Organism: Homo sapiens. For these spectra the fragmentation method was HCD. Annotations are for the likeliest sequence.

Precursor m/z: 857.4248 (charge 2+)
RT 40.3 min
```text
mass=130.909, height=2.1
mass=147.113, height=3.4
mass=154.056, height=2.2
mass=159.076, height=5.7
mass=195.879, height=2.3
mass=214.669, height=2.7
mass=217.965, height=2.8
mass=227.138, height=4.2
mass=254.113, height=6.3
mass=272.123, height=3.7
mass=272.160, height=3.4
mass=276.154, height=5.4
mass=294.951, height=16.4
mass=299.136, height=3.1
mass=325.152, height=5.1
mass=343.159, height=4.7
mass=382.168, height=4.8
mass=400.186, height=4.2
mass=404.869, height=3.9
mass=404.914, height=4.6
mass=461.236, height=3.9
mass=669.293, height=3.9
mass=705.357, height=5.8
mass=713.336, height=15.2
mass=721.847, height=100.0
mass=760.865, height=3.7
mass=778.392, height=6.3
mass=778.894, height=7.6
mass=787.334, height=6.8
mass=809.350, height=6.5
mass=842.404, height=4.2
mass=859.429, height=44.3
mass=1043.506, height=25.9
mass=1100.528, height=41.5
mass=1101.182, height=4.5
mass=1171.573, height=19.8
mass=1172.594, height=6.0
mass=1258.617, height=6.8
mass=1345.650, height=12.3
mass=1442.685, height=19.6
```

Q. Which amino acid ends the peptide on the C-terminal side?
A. K (lysine).

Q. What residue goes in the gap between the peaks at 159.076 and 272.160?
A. That is a gap of 113.084, so it matches leucine or isoleucine (L/I) (residue mass 113.084).

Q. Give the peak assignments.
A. 147.113 y1+ | 159.076 b2+ | 254.113 int. PSS-H2O | 272.123 int. PSS | 272.160 b3+ | 276.154 y2+ | 343.159 int. PSSA | 461.236 y4+ | 705.357 y6+ | 713.336 y15-NH3++ | 721.847 y15++ | 778.392 y16++ | 778.894 y16++ isotope | 842.404 y8-NH3+ | 859.429 y8+ | 1043.506 y10+ | 1100.528 y11+ | 1171.573 y12+ | 1258.617 y13+ | 1345.650 y14+ | 1442.685 y15+

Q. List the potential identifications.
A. SALPSSAGPSPGPFGQEK (99%)